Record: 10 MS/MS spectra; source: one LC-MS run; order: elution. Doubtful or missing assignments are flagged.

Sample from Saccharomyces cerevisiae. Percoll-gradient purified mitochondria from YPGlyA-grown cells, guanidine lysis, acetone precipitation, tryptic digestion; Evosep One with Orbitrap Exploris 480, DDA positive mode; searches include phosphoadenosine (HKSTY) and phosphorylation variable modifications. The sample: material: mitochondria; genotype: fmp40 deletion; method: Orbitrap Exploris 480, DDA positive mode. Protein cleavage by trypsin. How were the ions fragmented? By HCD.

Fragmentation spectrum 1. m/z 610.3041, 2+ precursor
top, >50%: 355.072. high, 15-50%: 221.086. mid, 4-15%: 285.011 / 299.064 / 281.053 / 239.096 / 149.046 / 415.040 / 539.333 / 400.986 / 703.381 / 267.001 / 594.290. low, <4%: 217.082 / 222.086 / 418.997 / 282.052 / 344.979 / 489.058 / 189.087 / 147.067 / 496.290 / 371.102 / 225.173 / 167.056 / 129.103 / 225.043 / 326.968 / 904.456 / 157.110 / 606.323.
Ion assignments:
- 129.103: y_1-H2O
- 189.087: a_2
- 217.082: b_2
- 606.323: y_6
- 703.381: y_7
- 904.456: y_9
Candidate: SEVSNPPAYGAK, probable
Bond coverage: 4 of 11; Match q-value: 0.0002

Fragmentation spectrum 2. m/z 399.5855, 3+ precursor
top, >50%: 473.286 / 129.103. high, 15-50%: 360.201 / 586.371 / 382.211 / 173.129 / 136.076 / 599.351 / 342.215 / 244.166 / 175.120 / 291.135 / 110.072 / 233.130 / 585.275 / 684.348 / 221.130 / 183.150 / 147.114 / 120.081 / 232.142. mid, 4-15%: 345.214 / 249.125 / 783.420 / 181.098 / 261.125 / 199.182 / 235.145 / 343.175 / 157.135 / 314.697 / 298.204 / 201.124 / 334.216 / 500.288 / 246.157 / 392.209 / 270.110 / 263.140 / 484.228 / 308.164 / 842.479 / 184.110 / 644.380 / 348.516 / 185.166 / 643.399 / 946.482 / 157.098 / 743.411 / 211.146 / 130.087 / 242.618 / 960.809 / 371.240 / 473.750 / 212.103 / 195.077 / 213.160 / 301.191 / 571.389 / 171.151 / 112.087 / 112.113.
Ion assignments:
- 112.087: Imm-R-NH3
- 129.103: y_1-H2O
- 130.087: y_1-NH3
- 147.114: y_1
- 244.166: y_2
- 314.697: y_5++
- 743.411: y_6
- 842.479: y_7
Candidate: KLLVDVREPK, probable
Bond coverage: 5 of 9; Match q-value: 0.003

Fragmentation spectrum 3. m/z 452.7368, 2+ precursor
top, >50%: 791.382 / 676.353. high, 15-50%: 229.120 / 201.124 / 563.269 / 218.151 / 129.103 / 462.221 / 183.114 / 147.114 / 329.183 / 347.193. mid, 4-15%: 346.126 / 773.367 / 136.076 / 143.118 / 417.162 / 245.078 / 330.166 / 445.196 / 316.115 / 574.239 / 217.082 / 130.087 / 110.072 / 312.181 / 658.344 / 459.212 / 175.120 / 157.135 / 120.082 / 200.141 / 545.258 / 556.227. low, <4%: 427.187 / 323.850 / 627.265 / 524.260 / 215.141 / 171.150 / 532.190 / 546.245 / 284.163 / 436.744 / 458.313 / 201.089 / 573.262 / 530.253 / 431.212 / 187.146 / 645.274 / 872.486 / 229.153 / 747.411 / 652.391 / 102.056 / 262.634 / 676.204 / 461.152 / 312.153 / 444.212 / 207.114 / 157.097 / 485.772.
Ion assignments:
- 102.056: Imm-E
- 129.103: y_1-H2O
- 130.087: y_1-NH3
- 147.114: y_1
- 187.146: int LT-CO
- 200.141: y_2-H2O
- 201.089: int EA
- 201.124: a_2
- 215.141: int LT
- 217.082: int TD
- 218.151: y_2
- 229.120: b_2
- 245.078: int DE
- 316.115: int DEA
- 329.183: y_3-H2O
- 330.166: y_3-NH3
- 346.126: int TDE
- 347.193: y_3
- 417.162: int TDEA
- 444.212: y_4-H2O
- 445.196: y_4-NH3
- 459.212: int LTDE
- 462.221: y_4
- 545.258: y_5-H2O
- 546.245: y_5-NH3
- 563.269: y_5
- 658.344: y_6-H2O
- 676.353: y_6
- 773.367: y_7-H2O
- 791.382: y_7
Candidate: IDLTDEAK, confident
Bond coverage: 7 of 7; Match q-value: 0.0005

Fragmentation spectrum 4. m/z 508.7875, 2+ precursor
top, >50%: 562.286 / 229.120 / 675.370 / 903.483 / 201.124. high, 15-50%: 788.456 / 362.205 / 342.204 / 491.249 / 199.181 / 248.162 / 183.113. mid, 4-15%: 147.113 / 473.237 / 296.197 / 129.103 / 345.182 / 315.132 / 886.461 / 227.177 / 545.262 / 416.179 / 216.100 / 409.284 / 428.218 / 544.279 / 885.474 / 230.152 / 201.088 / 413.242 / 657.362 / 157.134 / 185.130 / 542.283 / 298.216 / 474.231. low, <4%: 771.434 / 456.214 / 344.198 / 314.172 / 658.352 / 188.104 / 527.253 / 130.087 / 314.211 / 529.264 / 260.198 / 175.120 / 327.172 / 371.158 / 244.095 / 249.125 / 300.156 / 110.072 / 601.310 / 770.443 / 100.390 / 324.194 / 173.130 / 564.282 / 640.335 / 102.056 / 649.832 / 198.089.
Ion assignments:
- 102.056: Imm-E
- 129.103: y_1-H2O
- 130.087: y_1-NH3
- 147.113: y_1
- 157.134: int LA-CO
- 185.130: int LA
- 188.104: int NT-CO
- 198.089: int NT-H2O
- 199.181: int LL-CO
- 201.088: int AE
- 201.124: a_2
- 216.100: int NT
- 227.177: int LL
- 229.120: b_2
- 230.152: y_2-H2O
- 244.095: int EN
- 248.162: y_2
- 298.216: int LLA
- 314.172: int LAE
- 314.211: a_3
- 315.132: int AEN
- 324.194: b_3-H2O
- 342.204: b_3
- 344.198: y_3-H2O
- 345.182: y_3-NH3
- 362.205: y_3
- 413.242: int DLLA
- 416.179: int AENT
- 428.218: int LAEN
- 473.237: y_4-H2O
- 491.249: y_4
- 544.279: y_5-H2O
- 545.262: y_5-NH3
- 562.286: y_5
- 657.362: y_6-H2O
- 675.370: y_6
- 770.443: y_7-H2O
- 771.434: y_7-NH3
- 788.456: y_7
- 885.474: y_8-H2O
- 886.461: y_8-NH3
- 903.483: y_8
Candidate: IDLLAENTK, confident
Bond coverage: 8 of 8; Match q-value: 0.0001

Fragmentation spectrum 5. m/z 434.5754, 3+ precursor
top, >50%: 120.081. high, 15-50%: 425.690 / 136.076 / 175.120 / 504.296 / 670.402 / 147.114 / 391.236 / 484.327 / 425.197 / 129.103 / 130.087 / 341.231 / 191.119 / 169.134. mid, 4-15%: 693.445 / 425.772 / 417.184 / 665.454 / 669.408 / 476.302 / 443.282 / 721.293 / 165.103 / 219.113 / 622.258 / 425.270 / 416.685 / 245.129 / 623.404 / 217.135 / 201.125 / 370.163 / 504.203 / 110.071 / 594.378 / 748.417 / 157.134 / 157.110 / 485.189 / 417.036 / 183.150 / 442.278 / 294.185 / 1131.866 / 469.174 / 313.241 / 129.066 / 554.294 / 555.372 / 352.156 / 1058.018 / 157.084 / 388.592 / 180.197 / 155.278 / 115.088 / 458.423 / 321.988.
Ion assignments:
- 120.081: Imm-F
- 129.103: y_1-H2O
- 130.087: y_1-NH3
- 136.076: Imm-Y
- 147.114: y_1
- 294.185: y_2
- 341.231: b_3
- 391.236: y_3
- 476.302: a_4
- 504.296: b_4
- 554.294: y_4
- 748.417: b_6
Candidate: RIAYPFYPFK, confident
Bond coverage: 6 of 9; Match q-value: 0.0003

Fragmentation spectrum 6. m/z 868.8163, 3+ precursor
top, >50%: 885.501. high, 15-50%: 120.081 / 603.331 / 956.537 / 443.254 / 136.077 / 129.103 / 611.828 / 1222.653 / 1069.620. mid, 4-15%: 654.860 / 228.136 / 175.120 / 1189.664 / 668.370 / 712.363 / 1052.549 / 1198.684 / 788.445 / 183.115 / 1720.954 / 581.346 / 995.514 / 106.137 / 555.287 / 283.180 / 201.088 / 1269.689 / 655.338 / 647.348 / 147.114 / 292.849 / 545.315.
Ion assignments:
- 175.120: y_1
- 201.088: int AE
- 228.136: b_2
- 283.180: int PGK
- 443.254: y_8++
- 603.331: y_5
- 611.828: b_11++
- 668.370: b_12++
- 788.445: y_7
- 885.501: y_8
- 956.537: y_9
- 1052.549: b_9
- 1069.620: y_10
- 1198.684: y_11
- 1222.653: b_11
- 1269.689: y_12
Candidate: INPDDRIDILGLAELAPGKPVTMR, probable
Bond coverage: 11 of 23; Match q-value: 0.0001

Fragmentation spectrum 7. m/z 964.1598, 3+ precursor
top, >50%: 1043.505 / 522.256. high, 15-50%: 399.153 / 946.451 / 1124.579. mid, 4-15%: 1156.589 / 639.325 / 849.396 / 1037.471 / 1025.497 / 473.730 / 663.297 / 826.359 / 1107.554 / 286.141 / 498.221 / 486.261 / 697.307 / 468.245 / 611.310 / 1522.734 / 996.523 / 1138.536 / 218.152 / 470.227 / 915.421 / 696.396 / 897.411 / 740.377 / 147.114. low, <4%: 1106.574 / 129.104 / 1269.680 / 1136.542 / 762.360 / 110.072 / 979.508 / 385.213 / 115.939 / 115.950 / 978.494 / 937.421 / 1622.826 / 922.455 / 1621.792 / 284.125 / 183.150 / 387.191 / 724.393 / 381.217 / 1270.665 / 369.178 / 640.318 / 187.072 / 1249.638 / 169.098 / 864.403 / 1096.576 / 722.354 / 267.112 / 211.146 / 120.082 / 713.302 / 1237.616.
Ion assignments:
- 129.104: y_1-H2O
- 147.114: y_1
- 169.098: int PA
- 183.150: int PI-CO
- 187.072: b_2
- 211.146: int PI
- 218.152: y_2
- 284.125: int PAD
- 286.141: b_3
- 381.217: int PPSV
- 385.213: b_4
- 399.153: int PADD
- 468.245: b_5-H2O
- 473.730: y_9++
- 486.261: b_5
- 498.221: int PADDV
- 522.256: y_10++
- 611.310: int PADDVI
- 639.325: int PINWQ
- 663.297: y_6
- 696.396: b_7
- 762.360: y_7
- 849.396: y_8
- 946.451: y_9
- 996.523: b_9
- 1025.497: y_10-H2O
- 1043.505: y_10
- 1106.574: b_10-H2O
- 1107.554: b_10-NH3
- 1124.579: b_10
- 1156.589: y_11
- 1269.680: y_12
- 1522.734: b_14
- 1621.792: b_15
Candidate: EGVVTPINWQPADDVIIPPSVSNDEAK, confident
Bond coverage: 17 of 26; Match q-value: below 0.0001

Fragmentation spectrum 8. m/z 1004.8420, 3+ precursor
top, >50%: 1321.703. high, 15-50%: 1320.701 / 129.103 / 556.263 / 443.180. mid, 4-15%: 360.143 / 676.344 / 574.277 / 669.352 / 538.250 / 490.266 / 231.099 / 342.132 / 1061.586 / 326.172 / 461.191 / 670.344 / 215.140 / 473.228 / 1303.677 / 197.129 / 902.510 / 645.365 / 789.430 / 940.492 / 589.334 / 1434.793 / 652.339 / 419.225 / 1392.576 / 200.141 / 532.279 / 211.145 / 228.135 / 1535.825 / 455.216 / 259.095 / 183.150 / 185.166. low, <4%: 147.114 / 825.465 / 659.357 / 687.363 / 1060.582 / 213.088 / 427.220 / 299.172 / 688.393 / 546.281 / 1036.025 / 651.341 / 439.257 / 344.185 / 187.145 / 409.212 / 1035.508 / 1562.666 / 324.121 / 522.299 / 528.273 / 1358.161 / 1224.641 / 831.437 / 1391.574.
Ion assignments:
- 129.103: y_1-H2O
- 147.114: y_1
- 200.141: y_2-H2O
- 490.266: y_5
- 589.334: y_6
- 825.465: y_8
- 940.492: y_9
Candidate: GLKPIVEFM(ox)SFNFSM(ox)QAIDHVVNSAAK, possible

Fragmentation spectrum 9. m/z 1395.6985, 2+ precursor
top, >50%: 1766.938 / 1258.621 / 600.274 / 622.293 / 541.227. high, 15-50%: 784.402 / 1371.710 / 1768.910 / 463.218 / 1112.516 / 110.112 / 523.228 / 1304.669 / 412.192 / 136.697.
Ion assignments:
- 463.218: y_4
- 541.227: b_5-NH3
- 600.274: y_5
- 784.402: y_7
- 1258.621: y_11
- 1371.710: y_12
- 1766.938: y_17
Candidate: QNVDTVFGYPGGAILPVYDAIHNSDK, possible

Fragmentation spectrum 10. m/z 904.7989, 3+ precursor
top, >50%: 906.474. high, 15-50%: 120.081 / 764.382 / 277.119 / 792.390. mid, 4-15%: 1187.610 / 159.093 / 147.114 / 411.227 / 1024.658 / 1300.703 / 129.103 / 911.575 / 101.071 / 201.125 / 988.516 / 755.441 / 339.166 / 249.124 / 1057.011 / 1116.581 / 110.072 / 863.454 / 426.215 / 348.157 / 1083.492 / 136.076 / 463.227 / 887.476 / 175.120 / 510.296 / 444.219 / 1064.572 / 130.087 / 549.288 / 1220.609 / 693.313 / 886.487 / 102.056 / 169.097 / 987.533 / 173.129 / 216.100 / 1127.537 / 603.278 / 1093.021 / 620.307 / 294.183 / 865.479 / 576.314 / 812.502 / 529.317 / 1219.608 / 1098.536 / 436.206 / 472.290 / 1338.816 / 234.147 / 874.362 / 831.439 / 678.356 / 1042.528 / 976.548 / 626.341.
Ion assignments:
- 101.071: a_1
- 120.081: Imm-F
- 129.103: y_1-H2O
- 130.087: y_1-NH3
- 136.076: Imm-Y
- 147.114: y_1
- 234.147: y_2
- 339.166: b_3-NH3
- 436.206: y_4
- 549.288: y_5
- 603.278: b_5-NH3
- 620.307: b_5
- 764.382: y_7
- 863.454: y_8
- 1042.528: b_9-NH3
Candidate: QQVYTPLTQIDFSQSLVSQLDSSK, probable
Bond coverage: 7 of 23; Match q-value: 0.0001